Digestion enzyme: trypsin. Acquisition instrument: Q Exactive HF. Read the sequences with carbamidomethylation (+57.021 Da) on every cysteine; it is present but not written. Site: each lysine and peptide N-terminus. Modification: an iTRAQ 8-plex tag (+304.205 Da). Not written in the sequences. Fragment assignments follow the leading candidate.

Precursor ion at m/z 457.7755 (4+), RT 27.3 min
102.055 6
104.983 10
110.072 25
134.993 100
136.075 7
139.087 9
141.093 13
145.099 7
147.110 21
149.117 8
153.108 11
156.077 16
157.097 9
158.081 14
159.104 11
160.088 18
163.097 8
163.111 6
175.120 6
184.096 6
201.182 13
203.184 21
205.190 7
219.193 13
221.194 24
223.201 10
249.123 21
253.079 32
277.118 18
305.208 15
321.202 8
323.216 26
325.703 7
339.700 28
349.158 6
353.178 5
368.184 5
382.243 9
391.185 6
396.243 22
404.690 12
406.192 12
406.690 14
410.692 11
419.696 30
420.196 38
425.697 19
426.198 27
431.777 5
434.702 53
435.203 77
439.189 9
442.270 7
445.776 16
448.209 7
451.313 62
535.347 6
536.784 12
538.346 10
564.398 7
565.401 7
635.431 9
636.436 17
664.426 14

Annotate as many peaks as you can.
E immonium = 102.06, H immonium = 110.07, cleaved tag = 305.21, b3^2+ = 339.70, b4^2+ = 396.24, b1 = 442.27, b5^2+ = 445.78, y1 = 451.31, y2 = 538.35

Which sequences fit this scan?
HVHIVIGETSK [99%]

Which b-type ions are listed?
b1, b3, b4 and b5.

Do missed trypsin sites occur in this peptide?
No site was missed.

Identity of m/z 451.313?
m/z 451.313 = y1; the last residue (K), charge 1+.

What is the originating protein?
Purple acid phosphatase (C7M84_015396, A0A423SQV8), residues 58 to 68; it is shared, with other genes numbering 2.